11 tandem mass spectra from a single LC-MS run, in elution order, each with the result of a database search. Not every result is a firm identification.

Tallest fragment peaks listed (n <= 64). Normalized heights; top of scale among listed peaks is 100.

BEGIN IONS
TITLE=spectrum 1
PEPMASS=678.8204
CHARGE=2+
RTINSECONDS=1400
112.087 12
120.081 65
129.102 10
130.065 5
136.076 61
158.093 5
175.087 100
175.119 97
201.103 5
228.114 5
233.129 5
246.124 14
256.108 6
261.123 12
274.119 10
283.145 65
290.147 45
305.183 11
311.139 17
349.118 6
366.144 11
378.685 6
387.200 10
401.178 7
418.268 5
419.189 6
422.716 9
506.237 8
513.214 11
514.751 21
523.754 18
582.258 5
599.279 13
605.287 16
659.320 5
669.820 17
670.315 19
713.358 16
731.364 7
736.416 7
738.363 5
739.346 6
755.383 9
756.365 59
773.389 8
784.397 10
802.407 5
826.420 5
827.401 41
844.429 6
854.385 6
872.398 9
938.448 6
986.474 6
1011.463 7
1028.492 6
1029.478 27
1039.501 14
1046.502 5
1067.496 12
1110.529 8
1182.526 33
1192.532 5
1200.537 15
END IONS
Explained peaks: none made
Leading candidate: none found
Observed mass: 1355.626 Da

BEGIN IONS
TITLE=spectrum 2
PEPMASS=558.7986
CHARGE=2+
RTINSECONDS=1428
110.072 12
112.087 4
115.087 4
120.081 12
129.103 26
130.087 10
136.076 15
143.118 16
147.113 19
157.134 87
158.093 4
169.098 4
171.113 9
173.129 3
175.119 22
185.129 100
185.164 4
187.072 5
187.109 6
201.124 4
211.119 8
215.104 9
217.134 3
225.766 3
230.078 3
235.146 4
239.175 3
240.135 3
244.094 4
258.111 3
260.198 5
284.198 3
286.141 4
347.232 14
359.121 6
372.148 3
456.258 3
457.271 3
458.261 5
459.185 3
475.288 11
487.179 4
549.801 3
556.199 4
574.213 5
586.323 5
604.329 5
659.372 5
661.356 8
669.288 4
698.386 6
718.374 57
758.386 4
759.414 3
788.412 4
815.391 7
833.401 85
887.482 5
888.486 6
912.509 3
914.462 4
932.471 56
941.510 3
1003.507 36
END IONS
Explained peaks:
mz,ion
129.103,y_1-H2O
130.087,y_1-NH3
143.118,AV-CO internal
147.113,y_1
157.134,a_2
171.113,AV internal
173.129,SL-CO internal
185.129,b_2
187.072,GE internal
187.109,VD-CO internal
201.124,SL internal
215.104,VD internal
230.078,DGG internal
244.094,GGE internal
258.111,EQ internal
260.198,y_2
284.198,b_3
286.141,AVD internal
347.232,y_3
359.121,DGGE internal
458.261,y_4-NH3
475.288,y_4
586.323,y_5-H2O
604.329,y_5
661.356,y_6
718.374,y_7
815.391,y_8-H2O
833.401,y_8
914.462,y_9-H2O
932.471,y_9
1003.507,y_10
Leading candidate: IAVDGGEQSLK
Certainty: 99%
Next best: none
Calculated mass: 1115.5823 Da
Error: +0.4 ppm
Observed mass: 1115.583 Da
Order taken from the database: none

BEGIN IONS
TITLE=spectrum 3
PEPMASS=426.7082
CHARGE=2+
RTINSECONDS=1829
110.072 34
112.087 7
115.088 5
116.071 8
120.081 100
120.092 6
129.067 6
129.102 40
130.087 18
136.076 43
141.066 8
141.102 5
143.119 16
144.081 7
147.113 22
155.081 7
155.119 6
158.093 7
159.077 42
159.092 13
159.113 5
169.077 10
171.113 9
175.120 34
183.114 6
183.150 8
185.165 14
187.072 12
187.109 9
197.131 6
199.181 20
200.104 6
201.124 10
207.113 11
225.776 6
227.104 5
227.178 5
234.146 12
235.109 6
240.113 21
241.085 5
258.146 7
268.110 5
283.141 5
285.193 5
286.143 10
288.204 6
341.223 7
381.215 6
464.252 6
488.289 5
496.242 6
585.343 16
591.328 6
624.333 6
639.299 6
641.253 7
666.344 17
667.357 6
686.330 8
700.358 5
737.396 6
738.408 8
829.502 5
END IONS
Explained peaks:
mz,ion
120.081,immonium F
129.102,y_1-H2O
130.087,y_1-NH3
147.113,y_1
159.077,a_2
187.072,b_2
234.146,y_2
240.113,y_4-NH3++
286.143,GLD internal
381.215,y_3
496.242,y_4
666.344,y_6
Leading candidate: DAGLDFSK
Certainty: 99%
Next best: none
Calculated mass: 851.4025 Da
Error: -0.8 ppm
Observed mass: 851.402 Da
Order taken from the database: D1-A2, G3-L4

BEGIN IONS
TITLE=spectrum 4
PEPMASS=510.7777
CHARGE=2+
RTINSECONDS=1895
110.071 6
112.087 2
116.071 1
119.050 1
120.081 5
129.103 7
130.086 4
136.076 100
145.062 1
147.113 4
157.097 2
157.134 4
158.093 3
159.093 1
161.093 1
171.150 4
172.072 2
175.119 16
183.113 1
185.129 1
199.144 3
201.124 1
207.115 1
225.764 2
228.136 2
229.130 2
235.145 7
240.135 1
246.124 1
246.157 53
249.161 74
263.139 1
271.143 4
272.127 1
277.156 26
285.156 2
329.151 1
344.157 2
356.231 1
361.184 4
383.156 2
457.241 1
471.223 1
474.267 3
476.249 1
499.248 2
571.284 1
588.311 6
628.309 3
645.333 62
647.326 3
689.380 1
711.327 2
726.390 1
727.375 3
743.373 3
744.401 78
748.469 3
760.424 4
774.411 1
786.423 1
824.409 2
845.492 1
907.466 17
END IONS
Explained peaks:
mz,ion
112.087,immonium R-NH3
129.103,VG-CO internal
136.076,immonium Y
157.097,VG internal
158.093,y_1-NH3
172.072,GN internal
175.119,y_1
228.136,NL internal
229.130,y_2-NH3
235.145,YV-CO internal
246.157,y_2
249.161,a_2
263.139,YV internal
271.143,VGN internal
277.156,b_2
285.156,GNL internal
344.157,y_3-NH3
361.184,y_3
457.241,y_4-NH3
474.267,y_4
571.284,y_5-NH3
588.311,y_5
628.309,y_6-NH3
645.333,y_6
726.390,y_7-H2O
727.375,y_7-NH3
744.401,y_7
907.466,y_8
Leading candidate: LYVGNLDAR
Certainty: 99%
Next best: none
Calculated mass: 1019.5400 Da
Error: +0.8 ppm
Observed mass: 1019.541 Da
Order taken from the database: none

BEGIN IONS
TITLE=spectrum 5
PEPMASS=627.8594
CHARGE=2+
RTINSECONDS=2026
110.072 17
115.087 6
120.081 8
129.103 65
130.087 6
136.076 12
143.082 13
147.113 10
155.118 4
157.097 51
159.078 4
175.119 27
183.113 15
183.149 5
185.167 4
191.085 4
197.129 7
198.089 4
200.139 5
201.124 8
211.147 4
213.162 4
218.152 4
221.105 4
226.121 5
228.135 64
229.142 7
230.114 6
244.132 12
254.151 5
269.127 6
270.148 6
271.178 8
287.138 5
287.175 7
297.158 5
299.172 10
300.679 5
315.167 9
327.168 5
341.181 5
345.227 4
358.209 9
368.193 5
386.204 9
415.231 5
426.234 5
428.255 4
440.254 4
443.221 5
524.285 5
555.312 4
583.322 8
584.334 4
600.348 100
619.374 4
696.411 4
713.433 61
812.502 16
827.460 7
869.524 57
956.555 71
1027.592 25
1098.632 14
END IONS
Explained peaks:
mz,ion
115.087,AA-CO internal
129.103,a_2
143.082,AA internal
157.097,b_2
159.078,AS internal
175.119,y_1
183.149,LP-CO internal
185.167,VL-CO internal
200.139,a_3
211.147,LP internal
213.162,VL internal
226.121,SGV-H2O internal
228.135,b_3
230.114,AAS internal
244.132,SGV internal
271.178,a_4
287.138,AASG internal
299.172,b_4
315.167,ASGV internal
327.168,PASA internal
345.227,y_3
358.209,a_5
368.193,b_5-H2O
386.204,b_5
415.231,y_4-NH3
426.234,PASAV internal
524.285,b_7-H2O
583.322,y_6-NH3
600.348,y_6
696.411,y_7-NH3
713.433,y_7
812.502,y_8
869.524,y_9
956.555,y_10
1027.592,y_11
1098.632,y_12
Leading candidate: GVAASGVLPASAVR
Certainty: 99%
Next best: none
Calculated mass: 1253.7092 Da
Error: -3.9 ppm
Observed mass: 1253.704 Da
Order taken from the database: G1-V2, P9-S11, A12-V13

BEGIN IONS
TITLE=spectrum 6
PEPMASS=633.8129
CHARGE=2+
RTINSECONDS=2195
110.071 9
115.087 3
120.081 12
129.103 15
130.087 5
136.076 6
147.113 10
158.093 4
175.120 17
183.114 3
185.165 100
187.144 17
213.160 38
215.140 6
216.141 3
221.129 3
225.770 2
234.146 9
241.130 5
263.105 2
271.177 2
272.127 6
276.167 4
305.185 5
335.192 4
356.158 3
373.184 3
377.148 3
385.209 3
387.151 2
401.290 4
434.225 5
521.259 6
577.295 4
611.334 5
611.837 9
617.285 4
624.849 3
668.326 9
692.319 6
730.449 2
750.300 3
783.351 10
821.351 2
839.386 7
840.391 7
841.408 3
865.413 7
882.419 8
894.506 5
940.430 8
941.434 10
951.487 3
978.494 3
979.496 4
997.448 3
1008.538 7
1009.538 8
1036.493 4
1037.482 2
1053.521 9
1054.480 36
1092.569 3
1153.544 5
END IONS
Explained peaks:
mz,ion
120.081,immonium F
129.103,y_1-H2O
130.087,y_1-NH3
147.113,y_1
185.165,a_2
213.160,b_2
234.146,y_2
263.105,DF internal
272.127,VGD internal
305.185,y_3
385.209,b_4
387.151,GDVD internal
434.225,y_4
521.259,y_5
668.326,y_6
783.351,y_7
882.419,y_8
997.448,y_9
1054.480,y_10
1153.544,y_11
Leading candidate: LVGDVDFSEASK
Certainty: 99%
Next best: none
Calculated mass: 1265.6139 Da
Error: -2.1 ppm
Observed mass: 1265.611 Da
Order taken from the database: none

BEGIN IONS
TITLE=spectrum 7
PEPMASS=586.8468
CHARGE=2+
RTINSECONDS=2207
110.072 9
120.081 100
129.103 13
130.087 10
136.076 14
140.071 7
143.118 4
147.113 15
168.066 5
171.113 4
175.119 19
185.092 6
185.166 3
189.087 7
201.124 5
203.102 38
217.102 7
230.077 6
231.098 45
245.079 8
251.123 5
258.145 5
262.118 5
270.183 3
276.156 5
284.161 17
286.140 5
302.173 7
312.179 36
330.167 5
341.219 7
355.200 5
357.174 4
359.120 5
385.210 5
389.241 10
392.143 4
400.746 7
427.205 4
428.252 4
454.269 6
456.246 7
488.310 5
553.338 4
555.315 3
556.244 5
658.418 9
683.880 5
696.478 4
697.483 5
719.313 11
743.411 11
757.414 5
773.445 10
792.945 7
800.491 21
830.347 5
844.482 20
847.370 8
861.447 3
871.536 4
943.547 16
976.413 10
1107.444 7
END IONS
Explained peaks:
mz,ion
129.103,y_1-H2O
130.087,y_1-NH3
147.113,y_1
189.087,b_2
284.161,b_3-H2O
302.173,b_3
355.200,b_4-H2O
400.746,y_8++
800.491,y_8
871.536,y_9
Leading candidate: TSLAPGSLVVTK
Certainty: 90%
Next best: none
Calculated mass: 1171.6812 Da
Error: -1.9 ppm
Observed mass: 1171.679 Da
Order taken from the database: T1-S2, P5-T11
Likely interfering peptide: TEVADGLVLEK, 2+, precursor 587.32. Ions: b_2 231.098, y_2 276.156, b_3 330.167, y_3 389.241, y_4 488.310, y_6 658.418, y_7 773.445, y_8 844.482, y_9 943.547

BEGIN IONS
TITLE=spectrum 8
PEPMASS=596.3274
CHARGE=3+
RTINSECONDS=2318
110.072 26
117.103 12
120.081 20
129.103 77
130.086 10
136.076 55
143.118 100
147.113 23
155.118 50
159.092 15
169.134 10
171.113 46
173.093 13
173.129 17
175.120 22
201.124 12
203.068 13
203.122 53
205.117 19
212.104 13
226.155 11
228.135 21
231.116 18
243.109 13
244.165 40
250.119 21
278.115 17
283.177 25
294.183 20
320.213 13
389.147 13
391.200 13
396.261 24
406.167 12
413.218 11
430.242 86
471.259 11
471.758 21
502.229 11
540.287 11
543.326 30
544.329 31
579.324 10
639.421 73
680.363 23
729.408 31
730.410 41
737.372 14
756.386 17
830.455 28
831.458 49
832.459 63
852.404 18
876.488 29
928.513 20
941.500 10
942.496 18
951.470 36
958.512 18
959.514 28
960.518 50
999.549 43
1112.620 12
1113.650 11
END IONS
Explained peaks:
mz,ion
129.103,y_1-H2O
130.086,y_1-NH3
136.076,immonium Y
143.118,a_2
147.113,y_1
171.113,b_2
226.155,y_2-H2O
244.165,y_2
283.177,PGK internal
320.213,y_6++
391.200,NYI internal
396.261,PGKL internal
639.421,y_6
928.513,y_9
999.549,y_10
Leading candidate: GLVQNYIASSDPGKLPK
Certainty: 90%
Next best: none
Calculated mass: 1785.9625 Da
Error: -1.2 ppm
Observed mass: 1785.960 Da
Order taken from the database: G1-L2, V3-I7, S9-D11, P12-L15
Likely interfering peptide: VMQTWLPASR, 2+, precursor 594.81. Ions: y_1 175.120, b_2 231.116, y_4 430.242, y_5 543.326, y_6 729.408, y_7 830.455, y_8 958.512

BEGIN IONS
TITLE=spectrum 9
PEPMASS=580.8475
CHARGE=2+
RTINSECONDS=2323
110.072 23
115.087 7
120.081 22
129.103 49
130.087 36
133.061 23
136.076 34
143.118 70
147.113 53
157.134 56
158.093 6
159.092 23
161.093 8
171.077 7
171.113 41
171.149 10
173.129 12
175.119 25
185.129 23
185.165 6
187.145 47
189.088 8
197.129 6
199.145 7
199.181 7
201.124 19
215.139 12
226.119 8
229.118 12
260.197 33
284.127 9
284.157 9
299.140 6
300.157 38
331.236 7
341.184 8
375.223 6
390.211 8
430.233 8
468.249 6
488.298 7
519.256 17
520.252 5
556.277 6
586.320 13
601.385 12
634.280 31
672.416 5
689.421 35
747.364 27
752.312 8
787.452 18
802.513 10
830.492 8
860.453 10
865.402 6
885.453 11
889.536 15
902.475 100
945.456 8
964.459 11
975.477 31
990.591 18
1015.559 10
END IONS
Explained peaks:
mz,ion
129.103,y_1-H2O
130.087,y_1-NH3
143.118,a_2
147.113,y_1
171.113,b_2
260.197,y_2
331.236,y_3
341.184,b_4-H2O
689.421,y_7
802.513,y_8
889.536,y_9
990.591,y_10
Leading candidate: AVTSLGSTLAIK
Certainty: 99%
Next best: none
Calculated mass: 1159.6812 Da
Error: -0.7 ppm
Observed mass: 1159.680 Da
Order taken from the database: A1-V2, G6-L9
Likely interfering peptide: AIDLIDEAGSR, 2+, precursor 580.30. Ions: y_1 175.119, b_2 185.129, b_3 300.157, y_4 390.211, y_5 519.256, y_6 634.280, y_7 747.364, y_8 860.453, y_9 975.477

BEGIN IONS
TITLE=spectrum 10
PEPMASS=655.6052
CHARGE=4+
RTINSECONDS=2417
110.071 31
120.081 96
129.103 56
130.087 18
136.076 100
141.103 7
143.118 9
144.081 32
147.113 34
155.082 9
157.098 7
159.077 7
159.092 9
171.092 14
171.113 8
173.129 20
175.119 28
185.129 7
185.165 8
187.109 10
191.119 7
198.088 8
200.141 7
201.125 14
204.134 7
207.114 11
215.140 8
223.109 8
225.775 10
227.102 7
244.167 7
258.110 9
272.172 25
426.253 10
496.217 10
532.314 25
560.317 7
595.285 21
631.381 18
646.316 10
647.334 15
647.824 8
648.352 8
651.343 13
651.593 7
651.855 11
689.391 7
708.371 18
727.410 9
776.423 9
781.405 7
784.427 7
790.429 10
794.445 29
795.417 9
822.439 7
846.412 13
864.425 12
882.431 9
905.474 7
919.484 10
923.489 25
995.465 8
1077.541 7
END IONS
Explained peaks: none made
Leading candidate: none found
Observed mass: 2618.392 Da

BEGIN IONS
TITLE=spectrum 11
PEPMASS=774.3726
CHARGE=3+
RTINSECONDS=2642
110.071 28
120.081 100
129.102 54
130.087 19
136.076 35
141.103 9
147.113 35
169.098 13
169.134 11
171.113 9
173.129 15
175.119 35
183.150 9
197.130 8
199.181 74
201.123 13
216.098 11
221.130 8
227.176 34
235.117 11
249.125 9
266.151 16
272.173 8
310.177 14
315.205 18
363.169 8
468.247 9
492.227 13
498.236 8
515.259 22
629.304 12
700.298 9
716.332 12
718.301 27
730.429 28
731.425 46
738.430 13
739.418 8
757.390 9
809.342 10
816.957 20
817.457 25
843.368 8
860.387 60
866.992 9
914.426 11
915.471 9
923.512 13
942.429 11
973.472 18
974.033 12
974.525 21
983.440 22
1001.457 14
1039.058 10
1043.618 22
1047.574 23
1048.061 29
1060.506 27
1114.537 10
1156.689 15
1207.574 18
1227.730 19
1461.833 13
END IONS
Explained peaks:
mz,ion
120.081,immonium F
175.119,y_1
216.098,b_3
249.125,y_4-H2O++
492.227,b_11-H2O++
498.236,y_4-NH3
515.259,y_4
629.304,y_5
700.298,b_8-H2O
716.332,y_6
718.301,b_8
843.368,y_8-NH3
860.387,y_8
914.426,b_10
973.472,y_9
983.440,b_11-H2O
1001.457,b_11
1060.506,y_10
1114.537,b_12
1207.574,y_11
Leading candidate: GASKDDGSPVSIFSLSGSNPQDR
Certainty: 99%
Next best: none
Calculated mass: 2320.0931 Da
Error: +1.2 ppm
Observed mass: 2320.096 Da
Order taken from the database: G1-S3, K4-S8, P9-V10, S16-G17, P20-D22
Likely interfering peptide: IIFTNVGNPHALGQKPLTFPR, 3+, precursor 774.10. Ions: b_2 227.176, y_2 272.173, y_6 730.429, y_10 1156.689, y_11 1227.730, y_13 1461.833

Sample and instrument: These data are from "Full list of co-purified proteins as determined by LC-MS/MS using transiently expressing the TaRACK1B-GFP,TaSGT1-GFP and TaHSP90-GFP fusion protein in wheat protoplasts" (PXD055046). Organism: Triticum aestivum. Protoplasts harvested 16 h after transfection, lysed, immunoprecipitated on beads, glycine elution; SDS lysis, overnight trypsin digestion, C18 desalting; nanoLC (Easy nLC) Q Exactive LC-MS/MS, data-dependent acquisition. Experimental condition: material: protoplasts; genotype: transient expression of TaSGT1-GFP; treatment: bait TaSGT1-GFP; time: 16 h after transfection; extract: immunoprecipitation eluate. Digestion enzyme: trypsin. Precursors were fragmented using HCD.